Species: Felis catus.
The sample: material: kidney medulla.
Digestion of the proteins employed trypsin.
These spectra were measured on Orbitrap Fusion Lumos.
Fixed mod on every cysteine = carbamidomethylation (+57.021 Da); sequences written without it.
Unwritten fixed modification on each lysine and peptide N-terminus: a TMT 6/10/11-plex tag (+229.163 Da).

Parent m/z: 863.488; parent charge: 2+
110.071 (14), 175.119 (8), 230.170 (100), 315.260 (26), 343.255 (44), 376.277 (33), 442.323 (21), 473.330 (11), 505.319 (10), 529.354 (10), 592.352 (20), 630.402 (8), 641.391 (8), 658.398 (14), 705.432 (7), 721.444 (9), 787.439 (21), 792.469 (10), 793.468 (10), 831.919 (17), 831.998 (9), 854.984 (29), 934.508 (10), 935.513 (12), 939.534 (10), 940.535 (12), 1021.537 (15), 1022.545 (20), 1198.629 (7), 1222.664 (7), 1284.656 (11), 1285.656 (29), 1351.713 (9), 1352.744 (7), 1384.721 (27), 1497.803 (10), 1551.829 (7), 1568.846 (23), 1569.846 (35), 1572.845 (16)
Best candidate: LVSEEFSISEK
ID confidence: secure, 99%
Chemical formula: C72[13C]8H130N14[15N]2O25
Monoisotopic mass: 1724.9602 Da
Share of listed intensity explained: 60%
Cleavages seen: 10 of 10
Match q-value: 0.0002
Protein match: Ladinin 1 (LAD1, A0ABI7W7V4)
Location: 190-200
Taxon: Felis catus
Order not fixed by the main ion series: none
Peak labels: 230.170 intact tag | 315.260 a1 | 343.255 b1 | 376.277 y1 | 442.323 b2 | 505.319 y2 | 529.354 b3 | 592.352 y3 | 630.402 a4 | 658.398 b4 | 705.432 y4 | 787.439 b5 | 792.469 y5 | 854.984 p-NH3(2+) | 934.508 b6 | 935.513 b6 M+1 | 939.534 y6 | 940.535 y6 M+1 | 1021.537 b7 | 1284.656 y9